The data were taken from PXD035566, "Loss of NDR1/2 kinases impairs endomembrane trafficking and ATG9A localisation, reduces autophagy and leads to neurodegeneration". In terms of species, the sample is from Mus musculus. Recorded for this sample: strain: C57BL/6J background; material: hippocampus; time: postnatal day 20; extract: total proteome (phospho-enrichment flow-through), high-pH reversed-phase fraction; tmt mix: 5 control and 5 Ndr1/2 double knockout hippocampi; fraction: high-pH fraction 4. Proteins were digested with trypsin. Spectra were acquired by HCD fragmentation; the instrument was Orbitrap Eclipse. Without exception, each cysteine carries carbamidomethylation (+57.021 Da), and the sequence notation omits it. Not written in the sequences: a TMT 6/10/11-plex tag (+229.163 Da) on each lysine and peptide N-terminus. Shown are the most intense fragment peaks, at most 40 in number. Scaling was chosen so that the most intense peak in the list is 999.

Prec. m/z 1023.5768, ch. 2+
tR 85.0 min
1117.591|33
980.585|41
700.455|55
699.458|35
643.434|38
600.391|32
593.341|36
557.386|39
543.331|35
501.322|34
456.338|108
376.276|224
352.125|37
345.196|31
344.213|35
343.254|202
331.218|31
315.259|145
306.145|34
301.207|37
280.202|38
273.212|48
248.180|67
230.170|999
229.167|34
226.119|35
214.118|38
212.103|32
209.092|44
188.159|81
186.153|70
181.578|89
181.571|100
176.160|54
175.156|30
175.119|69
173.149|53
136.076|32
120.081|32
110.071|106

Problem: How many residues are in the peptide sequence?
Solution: Its length is 15 residues.

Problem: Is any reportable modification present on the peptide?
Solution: No modifications to list.

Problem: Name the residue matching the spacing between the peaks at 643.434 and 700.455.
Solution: The separation is 57.021, consistent with glycine (G) at residue mass 57.021.

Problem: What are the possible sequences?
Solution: LLTTQSEDTQGPGLK
Confidence: 99%

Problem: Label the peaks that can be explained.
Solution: intact tag 230.170; y1 376.276; b1 343.254; a1 315.259; b2 456.338; y5 700.455; b3 557.386; y4 643.434; b8 1117.591; int(GPG) 212.103

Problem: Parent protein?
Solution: Pro-interleukin-16 (Il16, O54824), residues 937 to 951.

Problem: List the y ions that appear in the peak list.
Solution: y1, y4 and y5.

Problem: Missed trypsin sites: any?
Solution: Zero.

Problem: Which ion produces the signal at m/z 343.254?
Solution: m/z 343.254 is labelled b1, which refers to the first residue (L), charge 1+.